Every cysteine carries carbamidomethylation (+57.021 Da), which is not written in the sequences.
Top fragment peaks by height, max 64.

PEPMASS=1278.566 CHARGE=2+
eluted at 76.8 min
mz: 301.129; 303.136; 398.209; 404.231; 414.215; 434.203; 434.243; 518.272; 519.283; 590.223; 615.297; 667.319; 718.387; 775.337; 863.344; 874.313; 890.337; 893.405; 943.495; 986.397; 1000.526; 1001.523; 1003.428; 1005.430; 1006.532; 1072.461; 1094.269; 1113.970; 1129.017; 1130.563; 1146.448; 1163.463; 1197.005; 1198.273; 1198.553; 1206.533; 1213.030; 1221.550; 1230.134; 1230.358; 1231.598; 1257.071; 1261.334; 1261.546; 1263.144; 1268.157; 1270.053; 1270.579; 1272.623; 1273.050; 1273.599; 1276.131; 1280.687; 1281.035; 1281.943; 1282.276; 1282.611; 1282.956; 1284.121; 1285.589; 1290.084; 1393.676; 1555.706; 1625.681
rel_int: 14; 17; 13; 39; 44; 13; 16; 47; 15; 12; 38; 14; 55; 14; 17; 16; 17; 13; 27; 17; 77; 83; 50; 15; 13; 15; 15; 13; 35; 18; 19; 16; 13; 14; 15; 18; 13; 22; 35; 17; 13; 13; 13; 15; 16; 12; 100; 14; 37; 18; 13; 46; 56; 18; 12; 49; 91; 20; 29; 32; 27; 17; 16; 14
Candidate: NWLNSCDICYTEGPQSLNWAK [0.50]; NWLNSCDLCYTEGPQSLNWAK [0.50]
The I/L forms fit the peaks equally well.
Matched peaks, assuming the first: b(2) at 301.129, y(3) at 404.231, b(3) at 414.215, y(4) at 518.272, b(5) at 615.297, y(6) at 718.387, b(7) at 890.337, y(8) at 943.495, b(8)-17 at 986.397, y(9) at 1000.526, y(9)+i at 1001.523, b(8) at 1003.428, b(9)-17 at 1146.448, b(9) at 1163.463, y(20)-17^2 at 1213.030, y(20)^2 at 1221.550, precursor-17^2 at 1270.053, y(12) at 1393.676

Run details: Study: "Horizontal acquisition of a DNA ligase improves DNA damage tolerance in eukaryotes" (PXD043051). The sample originates from Adineta vaga. Sample details: material: whole animal soluble protein extract. Cleaved with trypsin. Acquired on timsTOF Pro.